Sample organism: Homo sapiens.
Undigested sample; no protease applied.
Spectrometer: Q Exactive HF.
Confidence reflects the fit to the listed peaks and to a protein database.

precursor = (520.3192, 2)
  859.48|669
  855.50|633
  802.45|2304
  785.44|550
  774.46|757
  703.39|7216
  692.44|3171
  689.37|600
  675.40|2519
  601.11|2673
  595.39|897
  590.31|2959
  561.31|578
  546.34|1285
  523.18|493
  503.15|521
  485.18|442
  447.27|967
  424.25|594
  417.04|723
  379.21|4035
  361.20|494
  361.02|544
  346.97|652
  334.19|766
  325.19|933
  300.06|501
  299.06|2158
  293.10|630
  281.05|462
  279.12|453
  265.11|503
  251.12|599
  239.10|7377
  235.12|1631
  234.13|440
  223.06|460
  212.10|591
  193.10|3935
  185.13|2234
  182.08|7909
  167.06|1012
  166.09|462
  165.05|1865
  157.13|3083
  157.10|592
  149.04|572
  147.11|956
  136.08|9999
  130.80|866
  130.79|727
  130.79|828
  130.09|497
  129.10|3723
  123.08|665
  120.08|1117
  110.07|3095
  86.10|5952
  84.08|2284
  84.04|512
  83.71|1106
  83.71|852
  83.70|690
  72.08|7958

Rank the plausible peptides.
ALYPHVLVK
Confidence in the match: 95%

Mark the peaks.
72.08 imm. V, 84.08 imm. K-NH3, 86.10 imm. L/I, 110.07 imm. H, 129.10 y1-H2O, 130.09 y1-NH3, 136.08 imm. Y, 147.11 y1, 157.13 a2, 185.13 b2, 334.19 int. PHV, 447.27 b8++, 546.34 int. PHVLV, 595.39 y5, 692.44 y6, 855.50 y7

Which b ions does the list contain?
b2 and b8.